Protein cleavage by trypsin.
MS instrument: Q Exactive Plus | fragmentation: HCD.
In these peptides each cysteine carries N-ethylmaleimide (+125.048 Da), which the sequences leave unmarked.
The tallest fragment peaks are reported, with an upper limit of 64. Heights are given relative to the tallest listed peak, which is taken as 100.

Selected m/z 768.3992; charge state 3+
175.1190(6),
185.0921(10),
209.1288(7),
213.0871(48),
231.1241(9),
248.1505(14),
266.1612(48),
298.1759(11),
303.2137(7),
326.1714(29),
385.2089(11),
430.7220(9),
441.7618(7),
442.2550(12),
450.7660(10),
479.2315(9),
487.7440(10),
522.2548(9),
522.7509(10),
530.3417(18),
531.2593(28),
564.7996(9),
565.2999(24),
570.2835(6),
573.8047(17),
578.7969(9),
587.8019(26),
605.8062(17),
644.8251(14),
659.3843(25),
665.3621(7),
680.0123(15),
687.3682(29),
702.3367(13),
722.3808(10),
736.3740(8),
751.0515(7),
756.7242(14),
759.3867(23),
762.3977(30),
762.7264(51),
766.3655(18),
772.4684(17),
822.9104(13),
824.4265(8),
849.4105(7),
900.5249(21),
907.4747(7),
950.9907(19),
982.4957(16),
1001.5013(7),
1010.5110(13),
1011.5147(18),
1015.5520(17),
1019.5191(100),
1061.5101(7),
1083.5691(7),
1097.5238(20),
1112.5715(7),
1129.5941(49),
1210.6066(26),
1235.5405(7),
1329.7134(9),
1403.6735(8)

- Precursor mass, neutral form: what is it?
  2302.176 Da, where the mass equals 3 times (m/z − 1.00728).

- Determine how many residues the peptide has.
  Residue count: 19.

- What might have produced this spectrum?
  HKHSQELNSINDQLENLRK
ID confidence: near certain

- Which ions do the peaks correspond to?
  1019.5191 is y17(2+) | 762.7264 is prec-NH3(3+) | 1129.5941 is y9 | 266.1612 is b2 | 762.3977 is prec-H2O(3+) | 531.2593 is b9(2+) | 587.8019 is b10(2+) | 659.3843 is y5 | 565.2999 is y9(2+) | 900.5249 is y7 | 950.9907 is y16(2+) | 766.3655 is b13(2+) | 530.3417 is y4 | 772.4684 is y6 | 1015.5520 is y8 | 680.0123 is y17(3+) | 248.1505 is b2-H2O | 644.8251 is b11(2+) | 1010.5110 is y17-H2O(2+) | 822.9104 is b14(2+) | 702.3367 is b12(2+) | 442.2550 is y7-NH3(2+) | 385.2089 is b3-H2O | 487.7440 is b8(2+) | 522.7509 is b9-NH3(2+) | 722.3808 is y12(2+) | 450.7660 is y7(2+) | 522.2548 is b9-H2O(2+) | 430.7220 is b7(2+) | 479.2315 is b8-NH3(2+) | 578.7969 is b10-H2O(2+) | 1329.7134 is y11 | 1403.6735 is b12 | 1112.5715 is y9-NH3 | 441.7618 is y7-H2O(2+) | 907.4747 is y15(2+) | 1083.5691 is y18(2+) | 303.2137 is y2 | 1061.5101 is b9 | 665.3621 is y11(2+)